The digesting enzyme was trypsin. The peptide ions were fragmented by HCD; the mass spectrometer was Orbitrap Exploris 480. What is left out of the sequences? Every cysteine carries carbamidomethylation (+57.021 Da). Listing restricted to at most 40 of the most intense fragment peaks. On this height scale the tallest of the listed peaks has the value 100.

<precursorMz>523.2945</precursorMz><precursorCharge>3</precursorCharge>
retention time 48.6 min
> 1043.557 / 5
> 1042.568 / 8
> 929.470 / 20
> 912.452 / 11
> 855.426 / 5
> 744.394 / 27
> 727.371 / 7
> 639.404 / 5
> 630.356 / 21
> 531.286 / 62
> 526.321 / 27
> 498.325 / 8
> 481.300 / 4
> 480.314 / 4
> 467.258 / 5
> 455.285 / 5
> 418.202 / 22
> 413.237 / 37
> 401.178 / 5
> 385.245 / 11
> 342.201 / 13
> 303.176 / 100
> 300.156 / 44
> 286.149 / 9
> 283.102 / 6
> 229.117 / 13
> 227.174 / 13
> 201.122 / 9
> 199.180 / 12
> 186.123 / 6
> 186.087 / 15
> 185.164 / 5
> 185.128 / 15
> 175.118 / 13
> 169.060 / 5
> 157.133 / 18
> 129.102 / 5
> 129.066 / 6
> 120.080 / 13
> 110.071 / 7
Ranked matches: {"IADLLIGQNVLDQR": "99%"}
Modified residues: none
Molecular formula: C68H118N20O22
Share of listed intensity explained: 89%
Bonds covered: 11 of 13
Ions assigned:
ion	m/z
a(2)	157.133
y(1)	175.118
b(2)	185.128
GQ internal	186.087
LL-CO internal	199.180
DL-CO internal	201.122
LL internal	227.174
DL internal	229.117
y(2)-NH3	286.149
b(3)	300.156
y(2)	303.176
DLL internal	342.201
a(4)	385.245
y(3)-NH3	401.178
b(4)	413.237
y(3)	418.202
DLLI internal	455.285
a(5)	498.325
b(5)	526.321
y(4)	531.286
y(5)	630.356
b(6)	639.404
y(6)-NH3	727.371
y(6)	744.394
y(7)-NH3	855.426
y(8)-NH3	912.452
y(8)	929.470
y(9)	1042.568